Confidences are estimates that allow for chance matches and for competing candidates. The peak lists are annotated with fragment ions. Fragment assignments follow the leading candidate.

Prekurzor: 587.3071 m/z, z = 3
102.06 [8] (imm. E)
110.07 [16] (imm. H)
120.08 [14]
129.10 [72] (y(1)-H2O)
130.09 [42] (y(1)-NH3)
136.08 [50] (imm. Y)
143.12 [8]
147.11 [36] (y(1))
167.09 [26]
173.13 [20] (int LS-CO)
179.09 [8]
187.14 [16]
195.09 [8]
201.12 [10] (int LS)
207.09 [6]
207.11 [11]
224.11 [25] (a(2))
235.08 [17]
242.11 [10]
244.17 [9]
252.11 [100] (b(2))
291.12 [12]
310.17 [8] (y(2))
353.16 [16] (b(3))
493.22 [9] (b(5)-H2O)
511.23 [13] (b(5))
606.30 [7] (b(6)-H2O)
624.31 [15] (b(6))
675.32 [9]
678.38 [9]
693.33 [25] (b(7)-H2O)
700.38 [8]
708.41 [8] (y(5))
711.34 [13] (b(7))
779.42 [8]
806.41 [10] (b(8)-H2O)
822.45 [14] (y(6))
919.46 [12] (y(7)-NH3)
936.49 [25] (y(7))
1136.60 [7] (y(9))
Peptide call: [+57.0215]-GHTTGLSLNNERLYK (confidence 70%); alternatively GH[+57.0215]TTGLSLNNERLYK (confidence 5%); alternatively something unlisted (confidence 25%)
Same sequence; the site is what is uncertain.
Neutral mass: 1758.899 Da

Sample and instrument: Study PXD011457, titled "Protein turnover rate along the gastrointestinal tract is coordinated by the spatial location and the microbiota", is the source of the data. The biological material was derived from Mus musculus. The study measures protein turnover and expression of intestinal epithelial cell proteins in mice by in vivo stable isotope labelling over time. Five intestinal segments are compared, and germ-free mice are compared with conventionally raised mice. Digested with trypsin. These are HCD spectra.